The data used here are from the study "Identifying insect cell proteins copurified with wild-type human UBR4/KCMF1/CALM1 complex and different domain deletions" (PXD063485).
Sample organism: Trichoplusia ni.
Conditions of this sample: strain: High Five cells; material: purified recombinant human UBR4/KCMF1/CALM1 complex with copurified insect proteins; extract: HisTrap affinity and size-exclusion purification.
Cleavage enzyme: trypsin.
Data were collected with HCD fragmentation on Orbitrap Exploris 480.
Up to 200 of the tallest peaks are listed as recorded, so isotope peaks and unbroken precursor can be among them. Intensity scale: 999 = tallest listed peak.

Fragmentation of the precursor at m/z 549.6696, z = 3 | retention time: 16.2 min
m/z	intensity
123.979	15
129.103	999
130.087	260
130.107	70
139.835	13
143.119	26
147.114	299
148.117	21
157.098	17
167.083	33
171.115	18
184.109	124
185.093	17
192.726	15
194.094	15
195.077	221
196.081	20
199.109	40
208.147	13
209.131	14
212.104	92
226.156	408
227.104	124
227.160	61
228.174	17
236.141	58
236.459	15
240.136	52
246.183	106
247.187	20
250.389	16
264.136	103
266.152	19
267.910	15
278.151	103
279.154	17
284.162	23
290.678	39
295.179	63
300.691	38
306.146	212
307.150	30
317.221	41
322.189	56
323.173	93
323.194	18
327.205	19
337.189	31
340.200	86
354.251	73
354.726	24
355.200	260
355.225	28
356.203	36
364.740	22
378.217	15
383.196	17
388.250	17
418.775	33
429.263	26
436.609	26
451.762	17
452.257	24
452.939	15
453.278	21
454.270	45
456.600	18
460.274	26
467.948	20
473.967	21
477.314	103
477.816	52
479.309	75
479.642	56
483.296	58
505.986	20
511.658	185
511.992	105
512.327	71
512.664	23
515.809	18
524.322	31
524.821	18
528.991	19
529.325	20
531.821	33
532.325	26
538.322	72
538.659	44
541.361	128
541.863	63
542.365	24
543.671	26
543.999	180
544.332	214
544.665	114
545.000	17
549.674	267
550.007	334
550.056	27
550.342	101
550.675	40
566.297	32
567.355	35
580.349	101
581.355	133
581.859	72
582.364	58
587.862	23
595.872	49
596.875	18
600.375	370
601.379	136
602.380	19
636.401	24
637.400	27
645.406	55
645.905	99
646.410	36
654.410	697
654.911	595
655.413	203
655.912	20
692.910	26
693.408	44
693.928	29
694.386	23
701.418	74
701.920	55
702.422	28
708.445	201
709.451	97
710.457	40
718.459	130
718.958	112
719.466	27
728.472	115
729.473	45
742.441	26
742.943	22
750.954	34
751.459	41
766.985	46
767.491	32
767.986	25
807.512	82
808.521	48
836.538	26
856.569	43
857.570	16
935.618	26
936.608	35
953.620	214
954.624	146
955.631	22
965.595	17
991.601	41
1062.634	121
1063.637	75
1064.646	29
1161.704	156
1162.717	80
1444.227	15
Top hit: NPKPEKPKKPSVAVK (prob. 99%)
PTMs: none
Molecular formula: C75H131N21O20
Monoisotopic mass: 1645.9879 Da
Error: -0.6 ppm
Matched intensity: 79%
Backbone bonds with an ion: 11 of 14
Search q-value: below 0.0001
Protein match: Large ribosomal subunit protein eL6 (LOC113503104, A0A7E5WJ27)
Protein positions: 59-73
Taxon: Trichoplusia ni
Order not shown by the fragments: P4-E5, P10-V12
Assignments:
mz,ion
129.103,y1-H2O+
130.087,y1-NH3+
130.107,y1-H2O+ M+1
143.119,internal-VA-CO
147.114,y1+
148.117,y1+ M+1
157.098,internal-PS-CO
167.083,internal-PS-H2O
171.115,internal-VA
184.109,a2+
185.093,internal-PS
194.094,b2-H2O+
195.077,b2-NH3+
196.081,b2-NH3+ M+1
199.109,internal-PE-CO
212.104,b2+
226.156,internal-PK
227.104,internal-PE
227.160,internal-PK M+1
228.174,y2-H2O+
246.183,y2+
247.187,y2+ M+1
266.152,internal-PSV-H2O
284.162,internal-PSV
300.691,y6++
317.221,y3+
322.189,b3-H2O+
323.173,b3-NH3+
323.194,b3-H2O+ M+1
337.189,internal-KPE-H2O
340.200,b3+
354.251,internal-KPK
355.200,internal-KPE
356.203,internal-KPE M+1
364.740,y7++
436.609,y12+++
451.762,b8-NH3++
454.270,internal-PSVAV
460.274,b8++
477.314,y9++
477.816,y9++ M+1
479.309,y13+++
479.642,y13+++ M+1
483.296,internal-KPEK
511.658,y14+++
511.992,y14+++ M+1
512.327,y14+++ M+2
512.664,y14+++ M+3
515.809,b9-NH3++
524.322,b9++
524.821,b9++ M+1
541.361,y10++
541.863,y10++ M+1
542.365,y10++ M+2
543.671,precursor-H2O+++
543.999,precursor-NH3+++
544.332,precursor-NH3+++ M+1
544.665,precursor-NH3+++ M+2
545.000,precursor-NH3+++ M+3
549.674,precursor+++
550.007,precursor+++ M+1
550.342,precursor+++ M+2
550.675,precursor+++ M+3
566.297,b5+
580.349,internal-PKPEK
600.375,y6+
601.379,y6+ M+1
602.380,y6+ M+2
645.406,y12-H2O++
654.410,y12++
654.911,y12++ M+1
655.413,y12++ M+2
655.912,y12++ M+3
692.910,b13-NH3++
694.386,b6+
701.418,b13++
701.920,b13++ M+1
702.422,b13++ M+2
708.445,internal-PEKPKK
709.451,internal-PEKPKK M+1
710.457,internal-PEKPKK M+2
718.459,y13++
718.958,y13++ M+1
719.466,y13++ M+2
728.472,y7+
729.473,y7+ M+1
742.441,b14-NH3++
742.943,b14-NH3++ M+1
750.954,b14++
751.459,b14++ M+1
766.985,y14++
767.491,y14++ M+1
767.986,y14++ M+2
856.569,y8+
857.570,y8+ M+1
935.618,y9-H2O+
953.620,y9+
954.624,y9+ M+1
955.631,y9+ M+2